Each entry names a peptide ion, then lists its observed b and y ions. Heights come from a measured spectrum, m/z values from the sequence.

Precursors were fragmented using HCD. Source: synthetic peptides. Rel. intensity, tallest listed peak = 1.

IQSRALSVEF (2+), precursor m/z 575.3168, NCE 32
166.086;0.74 y1
242.150;0.11 b2
295.129;0.09 y2
335.206;0.02 b6^2
378.722;0.07 b7^2
394.197;0.01 y3
428.256;0.02 b8^2
485.283;0.05 b4
492.777;0.02 b9^2
556.320;0.08 b5
669.404;0.23 b6
756.436;0.69 b7
821.452;0.02 y7
855.505;1.00 b8
908.484;0.37 y8
984.547;0.82 b9
1036.542;0.12 y9

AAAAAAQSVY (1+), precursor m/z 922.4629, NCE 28
143.081;0.04 b2
182.081;0.06 y1
214.119;0.23 b3
281.150;0.05 y2
285.156;0.56 b4
356.193;1.00 b5
427.230;0.78 b6
496.240;0.27 y4
555.289;0.38 b7
567.277;0.07 y5
638.314;0.02 y6
642.321;0.33 b8
709.352;0.02 y7
741.389;0.09 b9
780.389;0.02 y8

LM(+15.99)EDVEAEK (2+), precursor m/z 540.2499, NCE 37
147.113;0.94 y1
261.127;0.29 b2
276.155;0.43 y2
347.193;1.00 y3
476.235;0.53 y4
483.708;0.07 y8^2
505.196;0.04 b4
575.304;0.65 y5
690.330;0.55 y6
819.373;0.94 y7
966.408;0.36 y8

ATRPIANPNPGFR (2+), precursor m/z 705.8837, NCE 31
173.092;0.06 b2
175.119;0.23 y1
329.193;0.64 b3
476.262;0.16 y4
541.791;0.13 y10^2
590.305;0.03 y5
610.367;0.04 b6
619.841;0.07 y11^2
687.357;0.26 y6
724.410;0.21 b7
801.400;0.11 y7
872.437;0.17 y8
935.506;0.36 b9
985.521;0.05 y9
1082.574;1.00 y10
1089.580;0.04 b11
1236.648;0.11 b12

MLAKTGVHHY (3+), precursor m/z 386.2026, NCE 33
182.081;0.15 y1
228.603;0.02 y3^2
245.132;0.07 b2
319.140;1.00 y2
421.219;0.18 y7^2
456.199;0.37 y3
456.738;0.11 y8^2
513.280;0.09 y9^2
555.267;0.05 y4
612.289;0.32 y5
713.337;0.84 y6
841.432;0.18 y7
912.469;0.09 y8

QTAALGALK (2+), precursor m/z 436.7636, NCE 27
147.113;0.30 y1
230.114;0.11 b2
251.173;0.03 y5^2
260.197;0.20 y2
286.692;0.02 y6^2
301.151;0.02 b3
322.211;0.06 y7^2
331.234;0.08 y3
372.734;0.02 y8^2
388.255;1.00 y4
485.272;0.01 b5
501.340;0.78 y5
572.377;0.58 y6
643.414;0.72 y7
744.461;0.14 y8

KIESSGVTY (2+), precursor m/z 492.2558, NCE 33
182.081;1.00 y1
242.186;0.02 b2
283.129;0.64 y2
371.229;0.07 b3
401.719;0.06 b8^2
458.261;0.02 b4
545.293;0.04 b5
602.314;0.23 b6
701.383;0.45 b7
802.430;0.16 b8

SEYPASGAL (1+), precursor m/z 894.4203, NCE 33
203.139;0.04 y2
217.082;0.20 b2
347.193;0.12 y4
380.145;0.16 b3
477.198;0.08 b4
515.282;1.00 y6
635.267;0.05 b6
678.346;0.20 y7
763.326;0.16 b8

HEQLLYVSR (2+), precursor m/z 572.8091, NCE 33
175.119;0.11 y1
262.151;0.06 y2
267.109;0.72 b2
361.219;0.07 y3
395.167;0.10 b3
508.251;0.11 b4
524.283;0.21 y4
621.336;0.09 b5
637.367;0.29 y5
750.451;0.33 y6
784.399;0.05 b6
878.509;1.00 y7
883.467;0.02 b7
1007.552;0.81 y8

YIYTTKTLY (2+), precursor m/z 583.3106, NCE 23
182.081;0.14 y1
277.155;0.43 b2
295.165;0.02 y2
436.232;0.03 b7^2
440.218;0.05 b3
445.237;0.05 y7^2
492.774;0.03 b8^2
501.779;0.02 y8^2
524.308;0.03 y4
541.266;0.02 b4
625.356;0.08 y5
726.403;0.19 y6
871.456;0.10 b7
889.467;1.00 y7
984.540;0.09 b8
1002.551;0.04 y8

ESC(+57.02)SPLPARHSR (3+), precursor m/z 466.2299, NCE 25
217.082;0.02 b2
362.204;0.18 y6^2
418.746;0.04 y7^2
467.272;1.00 y8^2
510.789;0.57 y9^2
590.804;0.26 y10^2
634.320;0.07 y11^2

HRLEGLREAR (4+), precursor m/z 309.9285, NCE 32
147.587;0.46 b2^2
175.119;1.00 y1
204.129;0.05 b3^2
246.156;0.97 y2
266.154;0.06 y4^2
268.651;0.19 b4^2
288.172;0.06 b7^3
294.167;0.30 b2
297.161;0.44 b5^2
322.696;0.11 y5^2
351.206;0.71 y6^2
353.703;0.10 b6^2
367.216;0.53 y9^3
375.199;0.55 y3
415.728;0.31 y7^2
431.754;0.06 b7^2
472.270;0.49 y8^2
496.275;0.04 b8^2
536.294;0.11 b4
593.315;0.53 b5

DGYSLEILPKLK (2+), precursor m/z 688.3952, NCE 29
147.113;0.13 y1
173.056;0.03 b2
260.197;0.10 y2
336.119;0.31 b3
388.292;0.05 y3
420.781;0.02 y7^2
423.151;0.26 b4
477.323;0.05 y8^2
485.345;1.00 y4
520.839;0.22 y9^2
536.235;0.07 b5
598.429;0.43 y5
602.371;0.15 y10^2
630.882;0.13 y11^2
665.278;0.19 b6
711.513;0.48 y6
778.362;0.16 b7
840.555;0.74 y7
891.446;0.07 b8
953.639;0.37 y8
1040.671;0.51 y9
1203.735;0.01 y10
1229.678;0.05 b11